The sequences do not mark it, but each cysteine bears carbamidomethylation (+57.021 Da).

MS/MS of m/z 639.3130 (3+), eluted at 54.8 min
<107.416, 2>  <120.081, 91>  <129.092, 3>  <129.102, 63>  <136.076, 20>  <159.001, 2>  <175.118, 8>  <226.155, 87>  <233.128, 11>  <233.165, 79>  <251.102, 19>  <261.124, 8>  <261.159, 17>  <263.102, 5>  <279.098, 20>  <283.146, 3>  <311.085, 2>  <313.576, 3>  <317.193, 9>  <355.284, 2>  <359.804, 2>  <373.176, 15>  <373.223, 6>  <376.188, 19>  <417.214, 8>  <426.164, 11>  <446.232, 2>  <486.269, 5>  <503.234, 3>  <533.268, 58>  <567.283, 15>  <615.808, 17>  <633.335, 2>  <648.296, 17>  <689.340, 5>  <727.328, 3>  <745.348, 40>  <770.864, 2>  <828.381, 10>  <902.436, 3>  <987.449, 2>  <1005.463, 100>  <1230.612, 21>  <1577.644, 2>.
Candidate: LFDYFPKPYPN(deam)SEAAR
Probability correct: 99%
PTMs: deamidation on N11; Formula: C91H126N20O26; Precursor error: +1.0 ppm; Bond coverage: 12 of 15; Organism: Homo sapiens; Order not fixed by the main ion series: L1-F2, P8-Y9
Matched peaks: 120.081 (imm(F)); 136.076 (imm(Y)); 175.118 (y1); 226.155 (PK internal); 233.128 (PY-28 internal); 233.165 (a2); 251.102 (DY-28 internal); 261.124 (PY internal); 261.159 (b2); 263.102 (FD internal); 279.098 (DY internal); 317.193 (y3); 373.176 (y7^2); 373.223 (FPK internal); 376.188 (b3); 426.164 (FDY internal); 446.232 (y4); 486.269 (PKPY internal); 503.234 (y9^2); 533.268 (y5); 567.283 (y10^2); 615.808 (y11^2); 648.296 (y6); 689.340 (y12^2); 727.328 (y7-18); 745.348 (y7); 770.864 (y13^2); 828.381 (y14^2); 987.449 (y9-18); 1005.463 (y9); 1230.612 (y11)

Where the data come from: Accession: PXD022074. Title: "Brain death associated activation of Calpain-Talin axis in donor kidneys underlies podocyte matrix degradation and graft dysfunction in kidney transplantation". Sample organism: Homo sapiens. Sample details: run type: fraction series; material: kidney cortex biopsy, pooled; fraction: gel slice 18. The protease used was trypsin. What were the spectra measured on? Q Exactive HF.